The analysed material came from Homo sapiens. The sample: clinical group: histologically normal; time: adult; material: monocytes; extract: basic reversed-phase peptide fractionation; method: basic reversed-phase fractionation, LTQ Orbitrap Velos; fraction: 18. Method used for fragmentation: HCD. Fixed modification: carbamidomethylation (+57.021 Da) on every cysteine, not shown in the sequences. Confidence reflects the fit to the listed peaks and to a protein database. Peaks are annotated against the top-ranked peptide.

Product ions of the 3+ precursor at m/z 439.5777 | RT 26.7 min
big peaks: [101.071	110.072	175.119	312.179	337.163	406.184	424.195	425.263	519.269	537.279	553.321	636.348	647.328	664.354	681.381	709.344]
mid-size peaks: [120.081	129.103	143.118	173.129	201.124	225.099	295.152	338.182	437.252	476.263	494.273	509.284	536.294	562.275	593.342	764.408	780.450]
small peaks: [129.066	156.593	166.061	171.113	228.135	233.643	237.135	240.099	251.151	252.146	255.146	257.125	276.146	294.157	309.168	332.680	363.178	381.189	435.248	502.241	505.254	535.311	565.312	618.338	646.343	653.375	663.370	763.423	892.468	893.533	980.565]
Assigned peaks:
553.32	y4
425.26	y3
519.27	b5-H2O
312.18	y2
110.07	immonium H
175.12	y1
537.28	b5
636.35	b6
681.38	y5
101.07	immonium Q
664.35	y5-NH3
424.20	b4
337.16	b3
406.18	b4-H2O
536.29	y4-NH3
173.13	internal SI-CO
780.45	y6
225.10	internal HS
764.41	b7
437.25	internal VHSI
201.12	internal SI
338.18	internal HSI
295.15	y2-NH3
509.28	a5
494.27	b9-H2O^2+
535.31	y4-H2O
980.57	y8
228.14	internal VQ
763.42	y6-NH3
893.53	y7
892.47	b8
251.15	internal LH
309.17	a3
332.68	y5-NH3^2+
237.14	internal VH
618.34	b6-H2O
156.59	y2^2+
257.13	internal QQ
Sequence: [Carbamyl]-GVHSIVQQLHR (99%)
PTMs: carbamylation on the N-terminus | Bonds covered: 8 of 10 | From protein: Ribosomal protein S6 kinase alpha-3 (RPS6KA3, P51812) | Position in protein: 403-413 | Taxon: Homo sapiens | Observed mass: 1315.711 Da